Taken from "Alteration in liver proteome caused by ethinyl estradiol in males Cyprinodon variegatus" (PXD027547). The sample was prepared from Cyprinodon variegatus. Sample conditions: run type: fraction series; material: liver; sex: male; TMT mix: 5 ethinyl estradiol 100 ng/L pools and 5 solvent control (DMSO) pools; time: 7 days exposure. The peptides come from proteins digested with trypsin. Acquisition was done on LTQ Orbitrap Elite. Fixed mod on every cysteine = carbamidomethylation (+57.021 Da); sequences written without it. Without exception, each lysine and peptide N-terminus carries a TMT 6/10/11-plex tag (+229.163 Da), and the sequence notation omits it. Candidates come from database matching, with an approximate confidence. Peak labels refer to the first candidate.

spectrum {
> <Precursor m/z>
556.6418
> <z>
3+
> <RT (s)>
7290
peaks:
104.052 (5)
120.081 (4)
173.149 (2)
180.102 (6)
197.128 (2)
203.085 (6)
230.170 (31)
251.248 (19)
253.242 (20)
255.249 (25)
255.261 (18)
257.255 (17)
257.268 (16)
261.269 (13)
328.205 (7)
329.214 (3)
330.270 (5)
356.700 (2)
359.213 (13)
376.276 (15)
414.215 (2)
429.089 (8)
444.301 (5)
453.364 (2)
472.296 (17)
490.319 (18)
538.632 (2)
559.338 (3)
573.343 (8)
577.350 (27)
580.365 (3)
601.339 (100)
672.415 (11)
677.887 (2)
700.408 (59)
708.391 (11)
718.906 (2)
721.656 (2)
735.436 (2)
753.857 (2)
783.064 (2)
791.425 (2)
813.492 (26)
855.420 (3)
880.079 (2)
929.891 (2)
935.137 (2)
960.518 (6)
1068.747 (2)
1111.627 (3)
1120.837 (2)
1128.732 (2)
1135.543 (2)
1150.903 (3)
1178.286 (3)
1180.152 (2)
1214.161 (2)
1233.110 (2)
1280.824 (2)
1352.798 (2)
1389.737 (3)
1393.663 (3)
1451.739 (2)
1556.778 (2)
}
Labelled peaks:
m/z 376.28: y1 +K
m/z 490.32: y2 +N
m/z 577.35: y3 +S
m/z 708.39: y4 +M
m/z 855.42: y5 +M(ox)
m/z 359.21: b1 +E
m/z 472.30: b2 +L
m/z 601.34: b3 +E
m/z 700.41: b4 +V
m/z 813.49: b5 +L
m/z 559.34: y3-H2O
m/z 791.43: y5-CH4SO
m/z 444.30: a2
m/z 573.34: a3
m/z 672.42: a4
m/z 104.05: imm(M)
m/z 230.17: intact tag
Candidate sequences: {"ELEVLM(ox)MSNK": 0.99}
Modifications: oxidation on M6 | Elemental formula: C66[13C]8H128N14[15N]2O22S2 | Theoretical neutral mass: 1666.9040 Da | Matched intensity: 59% | Bonds covered: 9 of 9 | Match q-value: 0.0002 | Source protein: 60S ribosomal protein L32 (A0A3Q2CX18) | Position in protein: 84-93 | Species: Cyprinodon variegatus